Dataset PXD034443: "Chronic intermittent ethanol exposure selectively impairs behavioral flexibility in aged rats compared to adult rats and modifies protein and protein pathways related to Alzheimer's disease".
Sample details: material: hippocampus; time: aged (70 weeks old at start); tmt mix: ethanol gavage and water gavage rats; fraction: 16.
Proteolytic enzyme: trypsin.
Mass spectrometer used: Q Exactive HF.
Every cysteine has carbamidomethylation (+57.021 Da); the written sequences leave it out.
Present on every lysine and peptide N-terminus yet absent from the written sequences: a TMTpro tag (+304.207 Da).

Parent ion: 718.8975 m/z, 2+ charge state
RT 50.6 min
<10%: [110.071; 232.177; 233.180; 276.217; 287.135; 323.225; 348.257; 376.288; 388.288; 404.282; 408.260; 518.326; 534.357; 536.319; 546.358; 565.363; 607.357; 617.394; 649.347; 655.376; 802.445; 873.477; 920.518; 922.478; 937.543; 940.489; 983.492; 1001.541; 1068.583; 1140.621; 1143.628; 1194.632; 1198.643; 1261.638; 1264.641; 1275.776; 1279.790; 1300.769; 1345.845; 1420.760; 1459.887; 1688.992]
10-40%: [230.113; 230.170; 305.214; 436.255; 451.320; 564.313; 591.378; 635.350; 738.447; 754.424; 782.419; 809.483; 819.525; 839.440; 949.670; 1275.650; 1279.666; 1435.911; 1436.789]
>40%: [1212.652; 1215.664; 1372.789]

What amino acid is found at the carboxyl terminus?
Lysine [K].

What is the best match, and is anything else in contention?
MQAFGM(+15.99)K - high, 99%

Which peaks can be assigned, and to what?
y1 = 451.320 | y3 = 655.376 | y4 = 802.445 | y5 = 873.477 | y6 = 1001.541 | b1 = 436.255 | b2 = 564.313 | b3 = 635.350 | b4 = 782.419 | b5 = 839.440 | y2-64 = 534.357 | y3-64 = 591.378 | y4-64 = 738.447 | y5-64 = 809.483 | y6-64 = 937.543 | b6-64 = 922.478 | a1 = 408.260 | a2 = 536.319 | a3 = 607.357 | a4 = 754.424 | p = 1436.789 | cleaved tag = 305.214

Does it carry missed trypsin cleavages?
It has none.

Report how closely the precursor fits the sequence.
Computed m/z 718.8979, giving -0.6 ppm error.

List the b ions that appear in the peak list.
b1, b2, b3, b4 and b5.